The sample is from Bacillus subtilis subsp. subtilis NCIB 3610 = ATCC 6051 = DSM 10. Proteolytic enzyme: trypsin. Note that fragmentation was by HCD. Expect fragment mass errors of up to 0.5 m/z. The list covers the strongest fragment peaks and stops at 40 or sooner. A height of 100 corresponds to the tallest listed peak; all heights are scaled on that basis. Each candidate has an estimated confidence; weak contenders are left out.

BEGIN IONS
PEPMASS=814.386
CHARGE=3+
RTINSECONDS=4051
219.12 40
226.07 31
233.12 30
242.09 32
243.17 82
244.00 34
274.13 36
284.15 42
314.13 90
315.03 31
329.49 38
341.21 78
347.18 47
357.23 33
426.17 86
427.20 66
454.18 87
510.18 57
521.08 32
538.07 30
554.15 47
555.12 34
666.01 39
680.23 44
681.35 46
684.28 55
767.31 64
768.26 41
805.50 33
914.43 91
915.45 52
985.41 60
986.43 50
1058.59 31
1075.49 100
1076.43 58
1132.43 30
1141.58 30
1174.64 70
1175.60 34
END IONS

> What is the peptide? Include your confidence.
NQALQEFEDYAM[+15.9949]AFSGLYSLK (very high, 99%)

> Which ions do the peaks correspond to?
242.09 y2-H2O
243.17 b2
314.13 b3
347.18 y3
510.18 y4
538.07 b5-NH3 or b9(2+)
680.23 y6
684.28 b6 or y12(2+)
767.31 y7
768.26 y7 iso1
914.43 y8
915.45 y8 iso1
985.41 y9
1075.49 b9
1076.43 b9 iso1
1132.43 y10

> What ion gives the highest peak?
The signal at m/z 1075.49 is annotated b9: the first 9 residues (NQALQEFED), charge 1+.

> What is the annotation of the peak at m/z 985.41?
m/z 985.41 is identified as y9, representing the last 9 residues (AFSGLYSLK), charge 1+.

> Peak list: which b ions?
b2, b3 and b9.